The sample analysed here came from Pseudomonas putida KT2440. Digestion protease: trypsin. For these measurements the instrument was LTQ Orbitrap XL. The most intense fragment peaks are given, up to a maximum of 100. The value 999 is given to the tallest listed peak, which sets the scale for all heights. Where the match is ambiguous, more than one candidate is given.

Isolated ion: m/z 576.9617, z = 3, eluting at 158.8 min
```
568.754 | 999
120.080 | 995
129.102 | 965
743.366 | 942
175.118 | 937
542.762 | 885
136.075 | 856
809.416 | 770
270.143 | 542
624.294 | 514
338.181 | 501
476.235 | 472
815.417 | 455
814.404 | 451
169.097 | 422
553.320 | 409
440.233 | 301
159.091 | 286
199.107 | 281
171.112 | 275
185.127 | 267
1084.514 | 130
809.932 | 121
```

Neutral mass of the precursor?
Subtract 1.00728 from the m/z and multiply the result by 3: 1727.863 Da.

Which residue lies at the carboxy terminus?
R (arginine).

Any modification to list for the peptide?
Nope.

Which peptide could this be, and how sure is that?
TPAIVYGPDDFLQHR
Estimated confidence: very high
Lower-ranked matches: nothing close

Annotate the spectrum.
{"120.08": "imm. F", "136.08": "imm. Y", "169.10": "int PA", "171.11": "a2", "175.12": "y1", "185.13": "int AI", "199.11": "b2", "270.14": "b3", "440.23": "y3", "542.76": "y9++", "553.32": "y4", "624.29": "y10++", "814.40": "y14++", "815.42": "y6", "1084.51": "y9"}